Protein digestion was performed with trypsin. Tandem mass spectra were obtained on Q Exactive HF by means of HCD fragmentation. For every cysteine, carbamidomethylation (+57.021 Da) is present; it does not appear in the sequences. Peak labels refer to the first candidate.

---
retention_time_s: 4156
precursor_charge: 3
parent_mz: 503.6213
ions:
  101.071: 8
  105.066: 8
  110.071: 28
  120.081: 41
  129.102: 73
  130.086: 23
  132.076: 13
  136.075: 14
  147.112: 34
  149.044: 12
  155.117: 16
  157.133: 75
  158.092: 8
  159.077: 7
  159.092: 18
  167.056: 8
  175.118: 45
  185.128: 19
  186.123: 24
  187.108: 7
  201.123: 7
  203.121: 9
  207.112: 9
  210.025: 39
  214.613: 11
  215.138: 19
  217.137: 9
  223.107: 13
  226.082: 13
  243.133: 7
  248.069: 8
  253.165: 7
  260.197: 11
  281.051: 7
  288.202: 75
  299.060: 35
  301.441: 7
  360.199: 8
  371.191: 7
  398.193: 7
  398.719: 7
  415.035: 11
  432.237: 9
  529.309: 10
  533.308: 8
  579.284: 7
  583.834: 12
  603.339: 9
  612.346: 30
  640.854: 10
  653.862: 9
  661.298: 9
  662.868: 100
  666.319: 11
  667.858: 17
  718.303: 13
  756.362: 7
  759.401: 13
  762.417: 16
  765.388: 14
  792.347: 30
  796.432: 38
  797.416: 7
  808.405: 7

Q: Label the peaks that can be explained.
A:
y1 175.12
y3 360.20
y7 796.43
y7++ 398.72
y9++ 533.31
y10++ 583.83
y11++ 612.35
y12++ 662.87
b2 185.13
y1-NH3 158.09
y11-H2O++ 603.34
y12-H2O++ 653.86
a2 157.13
internal LEQ 371.19
immonium Q 101.07

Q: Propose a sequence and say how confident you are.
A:
  AITGTLRPPLEQGR	99%

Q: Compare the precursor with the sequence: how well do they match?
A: Theoretical m/z 503.6230; mass error -3.3 ppm.

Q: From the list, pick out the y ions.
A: y1, y3, y7, y9, y10, y11 and y12.

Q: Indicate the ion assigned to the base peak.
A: The peak at m/z 662.868 comes from y12++, that is, the last 12 residues (TGTLRPPLEQGR), charge 2+.